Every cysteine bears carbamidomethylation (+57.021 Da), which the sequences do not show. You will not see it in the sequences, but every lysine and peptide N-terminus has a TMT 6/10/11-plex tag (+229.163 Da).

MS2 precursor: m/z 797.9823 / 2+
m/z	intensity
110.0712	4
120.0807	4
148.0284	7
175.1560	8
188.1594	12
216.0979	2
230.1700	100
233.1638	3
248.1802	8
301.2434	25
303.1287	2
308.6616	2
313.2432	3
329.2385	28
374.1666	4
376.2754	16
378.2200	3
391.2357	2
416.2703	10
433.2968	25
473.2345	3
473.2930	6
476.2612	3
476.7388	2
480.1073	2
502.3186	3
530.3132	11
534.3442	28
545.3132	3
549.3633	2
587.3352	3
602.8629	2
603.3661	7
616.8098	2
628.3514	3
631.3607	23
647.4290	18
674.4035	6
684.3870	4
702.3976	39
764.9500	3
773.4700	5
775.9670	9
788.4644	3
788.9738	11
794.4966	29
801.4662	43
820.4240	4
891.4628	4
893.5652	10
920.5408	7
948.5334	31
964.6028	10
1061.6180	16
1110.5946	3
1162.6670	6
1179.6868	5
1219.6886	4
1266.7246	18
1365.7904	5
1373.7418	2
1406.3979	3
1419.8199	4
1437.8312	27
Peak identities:
* 376.2754 = y1+ +K
* 433.2968 = y2+ +G
* 534.3442 = y3+ +T
* 647.4290 = y4+ +I
* 794.4966 = y5+ +F
* 893.5652 = y6+ +V
* 964.6028 = y7+ +A
* 1179.6868 = y10+ +GGT
* 1266.7246 = y11+ +S
* 329.2385 = b1+ +V
* 416.2703 = b2+ +S
* 473.2930 = b3+ +G
* 530.3132 = b4+ +G
* 631.3607 = b5+ +T
* 702.3976 = b6+ +A
* 801.4662 = b7+ +V
* 948.5334 = b8+ +F
* 1061.6180 = b9+ +I
* 1162.6670 = b10+ +T
* 1219.6886 = b11+ +G
* 684.3870 = b6-H2O+
* 301.2434 = a1+
* 502.3186 = a4+
* 603.3661 = a5+
* 674.4035 = a6+
* 773.4700 = a7+
* 920.5408 = a8+
* 788.9738 = precursor-H2O++
* 216.0979 = int. GGT
* 303.1287 = int. SGGT
* 120.0807 = imm. F
* 230.1700 = cleaved tag
Sequence: VSGGTAVFITGK
Conf.: very high, 99%
PTMs: only the fixed ones
Calculated monoisotopic mass: 1593.9496 Da
Error: +0.3 ppm
Backbone bonds with an ion: 11 of 11
Protein: von Willebrand factor A domain-containing protein 5A (Vwa5a, Q99KC8)
Location: 436-447
Organism: Mus musculus

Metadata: This one is from Mus musculus. Conditions of this sample: strain: C57BL/6J; genotype: wild type. Digested with trypsin. Instrument used: Orbitrap Fusion Lumos.